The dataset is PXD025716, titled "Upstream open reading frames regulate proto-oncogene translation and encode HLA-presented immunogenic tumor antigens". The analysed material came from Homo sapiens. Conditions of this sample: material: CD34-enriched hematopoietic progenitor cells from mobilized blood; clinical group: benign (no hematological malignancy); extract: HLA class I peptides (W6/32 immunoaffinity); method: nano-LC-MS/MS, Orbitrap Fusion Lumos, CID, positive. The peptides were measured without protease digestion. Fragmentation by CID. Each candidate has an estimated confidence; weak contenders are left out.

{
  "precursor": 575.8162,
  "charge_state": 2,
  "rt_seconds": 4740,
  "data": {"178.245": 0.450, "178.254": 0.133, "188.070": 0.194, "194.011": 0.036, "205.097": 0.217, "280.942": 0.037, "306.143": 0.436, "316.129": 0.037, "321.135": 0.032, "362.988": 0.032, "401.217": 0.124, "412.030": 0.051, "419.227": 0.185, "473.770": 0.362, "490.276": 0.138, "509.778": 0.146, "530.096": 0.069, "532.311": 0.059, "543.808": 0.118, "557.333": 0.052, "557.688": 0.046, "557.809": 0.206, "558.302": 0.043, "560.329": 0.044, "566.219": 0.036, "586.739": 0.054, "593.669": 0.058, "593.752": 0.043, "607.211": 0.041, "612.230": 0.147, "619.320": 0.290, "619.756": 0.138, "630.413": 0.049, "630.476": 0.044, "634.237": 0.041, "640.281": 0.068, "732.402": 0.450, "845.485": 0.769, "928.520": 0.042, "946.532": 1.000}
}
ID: RYAVEILTW, probability 0.99
Theoretical neutral mass: 1149.6182 Da
Precursor mass error: -0.3 ppm
Explained intensity: 62%
Bonds covered: 5 of 8
Protein match: E3 ubiquitin-protein ligase UBR2 (UBR2, Q8IWV8)
Location: 200-208
Measured neutral mass: 1149.618 Da
Residues the ladder does not order: R1-V4
What each peak is:
y1: 205.097
y2: 306.143
y3: 419.227
y4: 532.311
b4: 490.276
b5: 619.320
b6: 732.402
b7: 845.485
b8: 946.532
b8^2+: 473.770
y3-H2O: 401.217
b8-H2O: 928.520